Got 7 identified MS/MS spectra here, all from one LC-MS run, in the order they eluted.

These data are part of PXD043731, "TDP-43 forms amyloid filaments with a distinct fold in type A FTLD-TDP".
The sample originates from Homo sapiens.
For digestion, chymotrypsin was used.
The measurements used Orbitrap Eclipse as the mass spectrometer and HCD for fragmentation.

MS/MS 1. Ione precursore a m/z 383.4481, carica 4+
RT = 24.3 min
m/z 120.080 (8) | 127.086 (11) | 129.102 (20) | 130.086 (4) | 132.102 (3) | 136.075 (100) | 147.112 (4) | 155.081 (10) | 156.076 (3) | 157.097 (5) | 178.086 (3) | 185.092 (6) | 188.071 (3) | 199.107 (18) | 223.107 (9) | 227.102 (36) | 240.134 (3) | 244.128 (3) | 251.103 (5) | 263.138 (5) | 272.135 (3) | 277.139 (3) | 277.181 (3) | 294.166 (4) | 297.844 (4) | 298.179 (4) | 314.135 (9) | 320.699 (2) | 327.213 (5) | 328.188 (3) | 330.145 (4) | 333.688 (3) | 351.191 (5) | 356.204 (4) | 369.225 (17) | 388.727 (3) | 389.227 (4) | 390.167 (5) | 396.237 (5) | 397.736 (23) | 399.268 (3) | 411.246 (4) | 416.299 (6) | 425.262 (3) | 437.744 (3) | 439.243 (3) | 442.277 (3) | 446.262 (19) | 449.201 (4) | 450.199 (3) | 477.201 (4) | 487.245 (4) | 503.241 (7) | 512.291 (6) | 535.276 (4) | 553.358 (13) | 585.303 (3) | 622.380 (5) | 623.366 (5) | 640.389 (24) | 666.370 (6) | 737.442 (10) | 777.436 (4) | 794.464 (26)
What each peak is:
147.112 → y1
416.299 → y3
553.358 → y4
277.181 → y4++
640.389 → y5
320.699 → y5++
737.442 → y6
369.225 → y6++
794.464 → y7
397.736 → y7++
446.262 → y8++
297.844 → y8+++
251.103 → b2
477.201 → b4
129.102 → y1-H2O
130.086 → y1-NH3
399.268 → y3-NH3
622.380 → y5-H2O
623.366 → y5-NH3
777.436 → y7-NH3
388.727 → y7-H2O++
437.744 → y8-NH3++
330.145 → b3-H2O
223.107 → a2
449.201 → a4
127.086 → internal-PG-CO
155.081 → internal-PG
157.097 → internal-SP-CO
185.092 → internal-SP
199.107 → internal-PE-CO
227.102 → internal-PE
294.166 → internal-HR
314.135 → internal-SPE
390.167 → internal-PEY
136.075 → immonium Y
298.179 → y8+++ M+1
Rank 1: YSPEYPGPSHRIK (0.99)
Elemental formula: C70H103N19O20; Backbone bonds with an ion: 9 of 12; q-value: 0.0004; Protein: Septin-7 (SEPTIN7, Q16181); Organism: Homo sapiens; Precursor neutral mass: 1529.763 Da; Specificity: one end was not made by the enzyme

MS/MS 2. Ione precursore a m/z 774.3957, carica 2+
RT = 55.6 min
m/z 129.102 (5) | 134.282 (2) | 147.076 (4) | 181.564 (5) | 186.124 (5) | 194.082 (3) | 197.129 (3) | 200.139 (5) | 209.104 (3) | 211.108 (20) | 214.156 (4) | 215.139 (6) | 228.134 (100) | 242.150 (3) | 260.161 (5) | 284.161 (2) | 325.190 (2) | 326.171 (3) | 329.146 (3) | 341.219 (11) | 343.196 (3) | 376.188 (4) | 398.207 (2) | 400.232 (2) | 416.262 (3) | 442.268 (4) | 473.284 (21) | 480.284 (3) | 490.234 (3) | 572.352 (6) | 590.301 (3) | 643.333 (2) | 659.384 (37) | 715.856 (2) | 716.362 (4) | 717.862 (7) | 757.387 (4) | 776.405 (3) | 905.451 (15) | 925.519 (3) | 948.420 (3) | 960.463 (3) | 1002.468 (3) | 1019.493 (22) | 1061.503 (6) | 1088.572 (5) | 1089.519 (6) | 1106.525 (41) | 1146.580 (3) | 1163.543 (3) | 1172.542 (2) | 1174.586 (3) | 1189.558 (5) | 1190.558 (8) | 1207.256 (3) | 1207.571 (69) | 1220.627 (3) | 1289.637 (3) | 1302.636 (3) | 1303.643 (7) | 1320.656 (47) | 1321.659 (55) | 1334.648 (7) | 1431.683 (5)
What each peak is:
147.076 → y1
260.161 → y2
416.262 → y3
473.284 → y4
572.352 → y5
659.384 → y6
905.451 → y8
1019.493 → y9
1106.525 → y10
1207.571 → y11
1320.656 → y12
228.134 → b2
341.219 → b3
442.268 → b4
242.150 → y2-H2O
757.387 → y7-NH3
1002.468 → y9-NH3
1189.558 → y11-H2O
1190.558 → y11-NH3
1302.636 → y12-H2O
1303.643 → y12-NH3
1431.683 → y13-NH3
715.856 → y13-H2O++
211.108 → b2-NH3
200.139 → a2
197.129 → internal-IT-H2O
215.139 → internal-IT
343.196 → internal-QIT
400.232 → internal-SVGR
1321.659 → y12 M+1
Rank 1: VQITSNMDSVGRIQ (0.99)
Elemental formula: C63H110N20O23S; Backbone bonds with an ion: 11 of 13; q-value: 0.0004; Protein: Guanine nucleotide-binding protein subunit beta-4 (GNB4, Q9HAV0); Organism: Homo sapiens; Precursor neutral mass: 1546.777 Da; Specificity: one end was not made by the enzyme

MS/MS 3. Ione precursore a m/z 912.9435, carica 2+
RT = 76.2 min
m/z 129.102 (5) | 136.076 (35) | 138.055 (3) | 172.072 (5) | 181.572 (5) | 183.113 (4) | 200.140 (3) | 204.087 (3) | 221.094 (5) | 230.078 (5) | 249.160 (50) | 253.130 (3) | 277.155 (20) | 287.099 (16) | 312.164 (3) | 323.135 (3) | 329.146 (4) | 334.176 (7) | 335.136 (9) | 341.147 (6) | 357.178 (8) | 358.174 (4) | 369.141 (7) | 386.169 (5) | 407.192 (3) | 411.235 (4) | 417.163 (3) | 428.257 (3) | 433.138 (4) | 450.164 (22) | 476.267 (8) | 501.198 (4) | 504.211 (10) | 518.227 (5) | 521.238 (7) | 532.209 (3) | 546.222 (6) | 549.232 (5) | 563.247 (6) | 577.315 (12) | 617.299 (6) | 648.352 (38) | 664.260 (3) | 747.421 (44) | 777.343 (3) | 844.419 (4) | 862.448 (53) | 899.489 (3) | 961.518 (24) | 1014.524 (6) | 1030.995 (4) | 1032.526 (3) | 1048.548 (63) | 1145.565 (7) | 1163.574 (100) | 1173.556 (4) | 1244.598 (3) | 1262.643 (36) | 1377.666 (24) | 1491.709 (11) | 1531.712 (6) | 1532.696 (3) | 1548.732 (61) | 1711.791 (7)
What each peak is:
221.094 → y2
476.267 → y4
577.315 → y5
648.352 → y6
747.421 → y7
862.448 → y8
961.518 → y9
1048.548 → y10
1163.574 → y11
1262.643 → y12
1377.666 → y13
1491.709 → y14
1548.732 → y15
1711.791 → y16
277.155 → b2
334.176 → b3
563.247 → b5
777.343 → b7
1145.565 → y11-H2O
1531.712 → y15-NH3
546.222 → b5-NH3
249.160 → a2
172.072 → internal-GN
230.078 → internal-ND
287.099 → internal-GND
329.146 → internal-NDV
335.136 → internal-YGN
386.169 → internal-GNDV
417.163 → internal-DVDS
450.164 → internal-YGND
136.076 → immonium Y
Rank 1: IYGNDVDSVDVATRVAM (0.99)
Elemental formula: C77H125N21O28S; Backbone bonds with an ion: 14 of 16; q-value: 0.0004; Protein: MAP kinase-activating death domain protein (MADD, Q8WXG6); Organism: Homo sapiens; Precursor neutral mass: 1823.872 Da; Specificity: one end was not made by the enzyme

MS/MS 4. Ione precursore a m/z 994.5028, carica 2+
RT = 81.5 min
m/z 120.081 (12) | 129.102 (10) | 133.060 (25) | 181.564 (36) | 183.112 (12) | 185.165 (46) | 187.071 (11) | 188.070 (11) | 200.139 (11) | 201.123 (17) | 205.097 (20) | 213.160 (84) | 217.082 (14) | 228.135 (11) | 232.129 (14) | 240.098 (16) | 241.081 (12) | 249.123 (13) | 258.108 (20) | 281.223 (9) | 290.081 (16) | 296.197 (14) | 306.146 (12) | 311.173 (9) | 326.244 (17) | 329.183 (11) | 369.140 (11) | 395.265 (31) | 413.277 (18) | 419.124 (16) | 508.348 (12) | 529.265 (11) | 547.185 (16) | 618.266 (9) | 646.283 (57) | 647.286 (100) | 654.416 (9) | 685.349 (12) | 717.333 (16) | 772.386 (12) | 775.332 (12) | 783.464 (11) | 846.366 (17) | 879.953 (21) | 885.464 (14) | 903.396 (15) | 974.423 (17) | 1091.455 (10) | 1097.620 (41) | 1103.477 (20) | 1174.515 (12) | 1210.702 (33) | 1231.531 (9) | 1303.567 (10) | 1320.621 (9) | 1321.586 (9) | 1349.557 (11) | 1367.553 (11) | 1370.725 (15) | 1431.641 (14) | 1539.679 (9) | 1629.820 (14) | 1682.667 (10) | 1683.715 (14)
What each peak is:
133.060 → y1
232.129 → y2
618.266 → y5
213.160 → b2
326.244 → b3
413.277 → b4
654.416 → b6
783.464 → b7
1097.620 → b10
1210.702 → b11
1370.725 → b12
395.265 → b4-H2O
508.348 → b5-H2O
185.165 → a2
311.173 → internal-SLQ-H2O
329.183 → internal-SLQ
419.124 → internal-C[+57.0215]EE
547.185 → internal-C[+57.0215]EEQ
Rank 1: VLISLQEAKDIC[+57.0215]EEQVN (0.99)
Elemental formula: C84H142N22O31S; Backbone bonds with an ion: 10 of 16; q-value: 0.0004; Protein: Complement C3 (C3, P01024); Organism: Homo sapiens; Precursor neutral mass: 1986.991 Da; Specificity: one end was not made by the enzyme

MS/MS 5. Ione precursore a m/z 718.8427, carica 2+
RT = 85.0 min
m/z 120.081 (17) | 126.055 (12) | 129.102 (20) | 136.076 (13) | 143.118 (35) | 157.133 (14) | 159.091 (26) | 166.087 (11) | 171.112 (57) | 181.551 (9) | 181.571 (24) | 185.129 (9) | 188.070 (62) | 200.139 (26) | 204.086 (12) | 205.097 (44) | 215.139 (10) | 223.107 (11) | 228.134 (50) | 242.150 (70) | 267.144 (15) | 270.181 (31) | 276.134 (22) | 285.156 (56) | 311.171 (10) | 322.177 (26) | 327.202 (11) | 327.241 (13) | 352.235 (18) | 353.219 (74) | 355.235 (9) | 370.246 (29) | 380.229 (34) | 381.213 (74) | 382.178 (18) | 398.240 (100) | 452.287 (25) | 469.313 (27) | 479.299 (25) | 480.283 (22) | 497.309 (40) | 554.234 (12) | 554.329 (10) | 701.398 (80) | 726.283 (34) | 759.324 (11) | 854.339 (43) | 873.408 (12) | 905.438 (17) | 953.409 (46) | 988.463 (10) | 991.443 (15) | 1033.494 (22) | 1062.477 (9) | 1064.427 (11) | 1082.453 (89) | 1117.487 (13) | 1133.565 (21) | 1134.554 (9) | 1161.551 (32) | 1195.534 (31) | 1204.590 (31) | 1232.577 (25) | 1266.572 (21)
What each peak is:
205.097 → y1
276.134 → y2
726.283 → y6
854.339 → y7
953.409 → y8
1082.453 → y9
1195.534 → y10
1266.572 → y11
171.112 → b2
242.150 → b3
355.235 → b4
905.438 → b9
1033.494 → b10
1161.551 → b11
1232.577 → b12
143.118 → a2
327.241 → a4
1204.590 → a12
285.156 → internal-VQG
159.091 → immonium W
Rank 1: GLAIEVQGDQQAW, carrying a sodium ion in place of a proton (+21.982 Da) at an undetermined site (0.90)
Precursor neutral mass: 1435.671 Da

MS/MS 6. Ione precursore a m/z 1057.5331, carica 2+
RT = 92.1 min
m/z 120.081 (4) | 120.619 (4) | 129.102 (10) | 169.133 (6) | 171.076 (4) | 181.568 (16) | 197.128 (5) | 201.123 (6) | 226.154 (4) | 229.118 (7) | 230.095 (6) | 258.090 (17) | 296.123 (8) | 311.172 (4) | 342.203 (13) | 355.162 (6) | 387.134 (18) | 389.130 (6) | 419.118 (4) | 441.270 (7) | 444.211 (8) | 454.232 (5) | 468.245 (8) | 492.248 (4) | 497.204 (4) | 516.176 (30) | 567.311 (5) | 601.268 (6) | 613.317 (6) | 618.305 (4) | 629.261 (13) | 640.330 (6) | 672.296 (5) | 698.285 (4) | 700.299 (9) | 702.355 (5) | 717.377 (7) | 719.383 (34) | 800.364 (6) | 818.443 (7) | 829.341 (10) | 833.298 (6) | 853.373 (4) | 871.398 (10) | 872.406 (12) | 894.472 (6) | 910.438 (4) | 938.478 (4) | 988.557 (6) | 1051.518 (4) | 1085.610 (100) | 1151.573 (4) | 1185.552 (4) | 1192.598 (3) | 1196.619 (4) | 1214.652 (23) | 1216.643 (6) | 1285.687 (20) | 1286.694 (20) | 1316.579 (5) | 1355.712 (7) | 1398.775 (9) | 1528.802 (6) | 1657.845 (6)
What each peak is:
719.383 → y7
988.557 → y10
1085.610 → y11
1214.652 → y12
1285.687 → y13
1398.775 → y14
201.123 → b2
702.355 → y7-NH3
698.285 → b6-H2O
311.172 → internal-PAAA
355.162 → internal-AEPG
387.134 → internal-PC[+57.0215]E
516.176 → internal-PC[+57.0215]EE
629.261 → internal-PC[+57.0215]EEL
700.299 → internal-PC[+57.0215]EELA
1286.694 → y13 M+1
Rank 1: SLPC[+57.0215]EELAEPGLVPAAAARY (0.90)
Elemental formula: C93H148N24O30S; Backbone bonds with an ion: 7 of 19; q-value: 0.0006; Protein: F-box only protein 41 (FBXO41, Q8TF61); Organism: Homo sapiens; Precursor neutral mass: 2113.052 Da; Specificity: one end was not made by the enzyme

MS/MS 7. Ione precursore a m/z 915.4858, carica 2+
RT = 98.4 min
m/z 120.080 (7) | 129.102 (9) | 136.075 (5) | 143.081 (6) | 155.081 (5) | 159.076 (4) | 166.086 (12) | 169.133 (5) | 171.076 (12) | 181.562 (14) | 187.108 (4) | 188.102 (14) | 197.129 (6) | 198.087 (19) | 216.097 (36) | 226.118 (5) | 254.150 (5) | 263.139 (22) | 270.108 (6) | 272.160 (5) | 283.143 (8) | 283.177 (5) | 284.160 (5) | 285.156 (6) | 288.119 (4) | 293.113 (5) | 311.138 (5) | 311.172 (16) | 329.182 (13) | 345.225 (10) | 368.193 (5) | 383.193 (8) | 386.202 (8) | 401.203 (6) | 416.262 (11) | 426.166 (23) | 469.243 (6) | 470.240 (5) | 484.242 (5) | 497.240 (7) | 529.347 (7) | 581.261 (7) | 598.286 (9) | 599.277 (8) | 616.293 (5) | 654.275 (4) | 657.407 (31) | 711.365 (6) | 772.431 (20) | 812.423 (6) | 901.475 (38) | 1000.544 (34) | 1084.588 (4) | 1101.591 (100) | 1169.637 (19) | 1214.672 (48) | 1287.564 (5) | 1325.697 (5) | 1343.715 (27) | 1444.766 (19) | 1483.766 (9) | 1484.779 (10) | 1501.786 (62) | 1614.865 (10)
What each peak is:
345.225 → y3
416.262 → y4
529.347 → y5
657.407 → y6
772.431 → y7
901.475 → y8
1000.544 → y9
1101.591 → y10
1214.672 → y11
1343.715 → y12
1444.766 → y13
1501.786 → y14
1614.865 → y15
216.097 → b2
329.182 → b3
386.202 → b4
616.293 → b6
1325.697 → y12-H2O
1483.766 → y14-H2O
198.087 → b2-H2O
311.172 → b3-H2O
368.193 → b4-H2O
469.243 → b5-H2O
598.286 → b6-H2O
711.365 → b7-H2O
812.423 → b8-H2O
188.102 → a2
159.076 → internal-GT
254.150 → internal-TLG-H2O
270.108 → internal-GTE-H2O
272.160 → internal-TLG
288.119 → internal-GTE
401.203 → internal-LGTE
1484.779 → y14-H2O M+1
Rank 1: NTLGTEITVEDQLARGL (0.99)
Elemental formula: C77H132N22O29; Backbone bonds with an ion: 13 of 16; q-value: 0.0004; Protein: Non-selective voltage-gated ion channel VDAC1 (VDAC1, P21796); Organism: Homo sapiens; Precursor neutral mass: 1828.957 Da; Specificity: one end was not made by the enzyme